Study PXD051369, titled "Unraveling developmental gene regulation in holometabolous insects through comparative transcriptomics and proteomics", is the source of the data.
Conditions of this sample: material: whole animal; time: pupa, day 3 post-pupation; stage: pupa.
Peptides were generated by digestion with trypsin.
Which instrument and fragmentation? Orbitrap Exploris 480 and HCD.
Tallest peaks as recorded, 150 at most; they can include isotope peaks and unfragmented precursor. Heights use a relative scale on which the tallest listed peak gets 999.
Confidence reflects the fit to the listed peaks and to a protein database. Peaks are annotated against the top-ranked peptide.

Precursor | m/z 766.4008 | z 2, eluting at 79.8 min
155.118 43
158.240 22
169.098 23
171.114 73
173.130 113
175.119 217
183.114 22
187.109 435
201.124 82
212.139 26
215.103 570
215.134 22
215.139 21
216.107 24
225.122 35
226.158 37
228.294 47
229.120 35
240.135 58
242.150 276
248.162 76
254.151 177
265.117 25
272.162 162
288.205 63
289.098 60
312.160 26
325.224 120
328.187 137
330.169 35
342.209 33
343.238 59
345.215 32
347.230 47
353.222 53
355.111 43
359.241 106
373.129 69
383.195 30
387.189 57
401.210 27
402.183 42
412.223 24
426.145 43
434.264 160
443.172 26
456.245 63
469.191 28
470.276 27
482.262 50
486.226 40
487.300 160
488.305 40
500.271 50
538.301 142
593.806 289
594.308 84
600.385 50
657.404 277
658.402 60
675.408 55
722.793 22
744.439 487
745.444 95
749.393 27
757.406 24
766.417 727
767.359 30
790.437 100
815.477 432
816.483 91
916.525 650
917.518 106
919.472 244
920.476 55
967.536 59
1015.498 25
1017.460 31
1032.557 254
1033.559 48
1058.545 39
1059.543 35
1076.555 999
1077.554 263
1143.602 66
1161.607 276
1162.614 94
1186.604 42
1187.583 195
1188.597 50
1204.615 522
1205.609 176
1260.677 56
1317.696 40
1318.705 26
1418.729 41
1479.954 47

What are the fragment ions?
175.119 is y1 +R, 288.205 is y2 +I, 359.241 is y3 +A, 487.300 is y4 +Q, 600.385 is y5 +I, 657.404 is y6 +G, 744.439 is y7 +S, 815.477 is y8 +A, 916.525 is y9 +T, 1076.555 is y10 +C(cam), 1204.615 is y11 +Q, 1317.696 is y12 +I, 215.103 is b2 +DV, 328.187 is b3 +I, 456.245 is b4 +Q, 470.276 is y4-NH3, 1058.545 is y10-H2O, 1186.604 is y11-H2O, 1187.583 is y11-NH3, 593.806 is y11-H2O²⁺, 187.109 is a2, 242.150 is int IQ, 289.098 is int QC(cam), 402.183 is int IQC(cam), 216.107 is b2 isotope, 488.305 is y4 isotope, 594.308 is y11-H2O²⁺ isotope, 658.402 is y6 isotope, 745.444 is y7 isotope, 816.483 is y8 isotope, 1059.543 is y10-H2O isotope, 1077.554 is y10 isotope, 1205.609 is y11 isotope, 1318.705 is y12 isotope

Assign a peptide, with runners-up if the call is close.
{"DVIQC(cam)TASGIQAIR": "99%"}
Looks chimeric with: LGTVEIEDQISVTK/2 at m/z 766.41, with 171.114 is b2, 248.162 is y2, 272.162 is b3, 347.230 is y3, 434.264 is y4, 500.271 is b5, 675.408 is y6, 790.437 is y7, 919.472 is y8, 1032.557 is y9, 1161.607 is y10, 1260.677 is y11